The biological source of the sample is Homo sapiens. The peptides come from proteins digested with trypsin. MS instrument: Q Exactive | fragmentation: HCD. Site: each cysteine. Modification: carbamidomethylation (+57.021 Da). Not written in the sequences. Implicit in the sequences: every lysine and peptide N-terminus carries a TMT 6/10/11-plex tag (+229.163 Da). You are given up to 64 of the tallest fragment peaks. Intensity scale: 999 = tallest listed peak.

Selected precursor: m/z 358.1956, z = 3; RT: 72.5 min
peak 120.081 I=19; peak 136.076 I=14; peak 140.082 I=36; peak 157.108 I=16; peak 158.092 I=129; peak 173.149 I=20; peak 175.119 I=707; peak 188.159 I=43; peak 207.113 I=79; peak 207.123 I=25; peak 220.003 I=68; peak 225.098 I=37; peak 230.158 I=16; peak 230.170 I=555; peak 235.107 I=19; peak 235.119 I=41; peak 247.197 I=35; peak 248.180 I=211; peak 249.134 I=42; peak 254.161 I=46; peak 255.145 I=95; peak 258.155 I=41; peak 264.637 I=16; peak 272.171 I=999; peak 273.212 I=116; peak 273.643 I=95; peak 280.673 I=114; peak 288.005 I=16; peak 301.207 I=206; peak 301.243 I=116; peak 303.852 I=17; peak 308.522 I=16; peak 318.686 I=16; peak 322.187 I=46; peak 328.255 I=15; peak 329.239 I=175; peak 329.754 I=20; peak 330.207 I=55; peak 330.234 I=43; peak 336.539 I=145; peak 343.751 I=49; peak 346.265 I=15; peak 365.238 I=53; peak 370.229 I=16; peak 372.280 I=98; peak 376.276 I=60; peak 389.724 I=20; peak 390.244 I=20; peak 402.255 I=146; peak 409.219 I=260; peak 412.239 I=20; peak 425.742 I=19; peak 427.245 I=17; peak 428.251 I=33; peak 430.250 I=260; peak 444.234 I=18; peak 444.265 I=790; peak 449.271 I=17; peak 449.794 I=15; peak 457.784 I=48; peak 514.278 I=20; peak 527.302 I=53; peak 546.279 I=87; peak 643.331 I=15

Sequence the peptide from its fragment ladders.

Precursor m/z = 358.1956, charge = 3+, neutral mass = 1071.565 Da.

The y series goes from the C-terminus, and its starting value is water plus a proton (19.018):
y1 175.119: +156.101 = R
y2 322.187: +147.068 = F
y3 409.219: +87.032 = S
y4 546.279: +137.060 = H
y5 643.331: +97.052 = P
Beyond the last y ion, up to the whole peptide (MH+): 429.24 = maybe A + E, after taking off the terminal +229.16; order not shown

b series, reading in from the N-terminus, initial value a proton (1.007):
b1 301.207: +300.200 = A with the terminal +229.16
b2 430.250: +129.043 = E
b3 527.302: +97.052 = P

The matching sequence is AEPHSFR, which has a calculated mass of 1071.566 Da.

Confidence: secure, 99%
Labelled peaks:
| m/z | ion |
|---|---|
| 120.081 | immonium F |
| 157.108 | y1-H2O |
| 158.092 | y1-NH3 |
| 175.119 | y1 |
| 230.170 | tag ion |
| 264.637 | y4-H2O^2+ |
| 273.212 | a1 |
| 273.643 | y4^2+ |
| 301.207 | b1 |
| 322.187 | y2 |
| 402.255 | a2 |
| 409.219 | y3 |
| 412.239 | b2-H2O |
| 430.250 | b2 |
| 527.302 | b3 |
| 546.279 | y4 |
| 643.331 | y5 |